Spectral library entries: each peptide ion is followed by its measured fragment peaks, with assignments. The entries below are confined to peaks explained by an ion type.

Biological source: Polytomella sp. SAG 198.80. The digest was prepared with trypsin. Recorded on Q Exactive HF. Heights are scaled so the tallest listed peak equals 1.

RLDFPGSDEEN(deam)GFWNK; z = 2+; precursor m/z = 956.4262
120.080:0.02 <immonium F>
129.102:0.03 <y1-H2O>
159.091:0.05 <immonium W>
244.127:0.02 <y2-NH3>
261.154:0.08 <y2>
301.126:0.02 <WN internal>
385.217:0.22 <b3>
447.232:0.07 <y3>
532.287:0.13 <b4>
594.302:0.02 <y4>
631.271:0.05 <b11^2+>
651.319:0.19 <y5>
686.354:0.03 <b6>
733.319:0.02 <b13^2+>
749.323:0.02 <y6-NH3>
766.341:0.10 <y6>
773.387:0.03 <b7>
871.391:0.04 <b8-NH3>
888.414:0.34 <b8>
947.908:0.09 <p-NH3^2+>
1017.454:0.19 <b9>
1128.485:0.11 <b10-H2O>
1146.498:0.44 <b10>
1261.522:1.00 <b11>
1318.549:0.50 <b12>
1437.626:0.62 <a13>
1465.612:0.63 <b13>
Estimated probability: 99%